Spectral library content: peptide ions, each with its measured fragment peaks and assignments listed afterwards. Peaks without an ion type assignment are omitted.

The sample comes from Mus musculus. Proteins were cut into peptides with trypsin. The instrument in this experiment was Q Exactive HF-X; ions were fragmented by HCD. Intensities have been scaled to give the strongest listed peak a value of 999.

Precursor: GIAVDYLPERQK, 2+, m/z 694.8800
x=101.07 y=113 <imm Q>
x=102.06 y=89 <imm E>
x=129.10 y=487 <y1-H2O>
x=130.09 y=96 <y1-NH3>
x=136.07 y=114 <imm Y>
x=143.12 y=484 <a2>
x=147.11 y=226 <y1>
x=171.11 y=582 <b2>
x=242.15 y=747 <b3>
x=286.14 y=126 <internal AVD>
x=574.31 y=177 <y9 2+>
x=609.83 y=100 <y10 2+>
x=610.33 y=100 <y10 2+ iso1>
x=619.31 y=128 <b6>
x=657.37 y=999 <y5>
x=770.44 y=319 <y6>
x=933.51 y=317 <y7>
x=1048.54 y=598 <y8>
x=1147.60 y=136 <y9>
Est. probability: 0.99

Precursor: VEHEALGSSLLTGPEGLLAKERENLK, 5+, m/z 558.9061
x=199.18 y=205 <internal LL-CO>
x=201.12 y=215 <a2>
x=215.14 y=181 <internal LT>
x=227.17 y=99 <internal LL>
x=267.11 y=94 <internal EH>
x=284.13 y=91 <internal GPE>
x=366.18 y=107 <b3>
x=446.71 y=135 <b9-H2O 2+>
x=494.28 y=148 <y8 2+>
x=495.22 y=129 <b4>
x=499.62 y=968 <y13 3+>
x=518.63 y=429 <y14 3+>
x=550.83 y=324 <y9 2+>
x=552.31 y=281 <y15 3+>
x=566.25 y=388 <b5>
x=635.88 y=687 <y11 2+>
x=659.38 y=80 <y5>
x=679.34 y=316 <b6>
x=691.40 y=184 <y12-H2O 2+>
x=700.40 y=438 <y12 2+>
x=736.36 y=255 <b7>
x=748.92 y=616 <y13 2+>
x=777.44 y=999 <y14 2+>
x=788.42 y=96 <y6>
x=805.38 y=111 <b8-H2O>
x=819.44 y=92 <y15-NH3 2+>
x=823.39 y=123 <b8>
x=827.96 y=761 <y15 2+>
x=884.51 y=135 <y16 2+>
x=892.41 y=388 <b9-H2O>
x=910.42 y=276 <b9>
x=916.51 y=127 <y7>
x=987.56 y=206 <y8>
x=1005.50 y=263 <b10-H2O>
x=1023.50 y=119 <b10>
x=1100.64 y=138 <y9>
Est. probability: 0.99

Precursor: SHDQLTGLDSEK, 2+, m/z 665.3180
x=101.07 y=89 <imm Q>
x=110.07 y=196 <imm H>
x=129.10 y=465 <y1-H2O>
x=130.09 y=191 <y1-NH3>
x=147.11 y=230 <y1>
x=197.10 y=184 <a2>
x=207.09 y=69 <b2-H2O>
x=225.10 y=999 <b2>
x=253.09 y=80 <internal HD>
x=322.11 y=112 <b3-H2O>
x=340.12 y=275 <b3>
x=363.18 y=249 <y3>
x=468.18 y=167 <b4>
x=478.21 y=144 <y4>
x=581.26 y=118 <b5>
x=621.80 y=204 <y11 2+>
x=648.32 y=239 <y6>
x=656.81 y=87 <parent-NH3 2+>
x=749.37 y=296 <y7>
x=862.44 y=176 <y8>
x=973.48 y=113 <y9-NH3>
x=990.50 y=116 <y9>
x=1105.53 y=459 <y10>
Est. probability: 0.99

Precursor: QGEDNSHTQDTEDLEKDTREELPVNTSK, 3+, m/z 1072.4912
x=234.14 y=25 <y2>
x=335.19 y=34 <y3>
x=412.15 y=18 <b4-H2O>
x=449.23 y=46 <y4>
x=637.34 y=129 <y11 2+>
x=645.35 y=90 <y6>
x=751.26 y=23 <b7-NH3>
x=758.44 y=20 <y7>
x=758.90 y=24 <y13 2+>
x=759.40 y=25 <y13 2+ iso1>
x=869.33 y=15 <b8>
x=879.96 y=66 <y15 2+>
x=937.47 y=22 <y16 2+>
x=980.37 y=18 <b9-NH3>
x=1052.51 y=71 <y18 2+>
x=1066.48 y=233 <parent-H2O 3+>
x=1066.81 y=999 <parent-NH3 3+>
x=1095.40 y=35 <b10-NH3>
x=1110.02 y=28 <y19 2+>
x=1112.43 y=19 <b10>
x=1165.55 y=34 <y20-NH3 2+>
x=1174.07 y=20 <y20 2+>
x=1216.07 y=17 <y21-NH3 2+>
x=1220.99 y=23 <b21-NH3 2+>
x=1224.60 y=61 <y21 2+>
x=1273.66 y=19 <y11>
x=1277.55 y=39 <b22-NH3 2+>
x=1293.10 y=36 <y22 2+>
x=1375.61 y=28 <b24-NH3 2+>
x=1384.64 y=18 <y24-H2O 2+>
x=1432.61 y=27 <b25-NH3 2+>
x=1440.50 y=35 <b13-NH3>
x=1682.63 y=17 <b15-NH3>
x=1925.74 y=35 <b17-NH3>
Est. probability: 0.99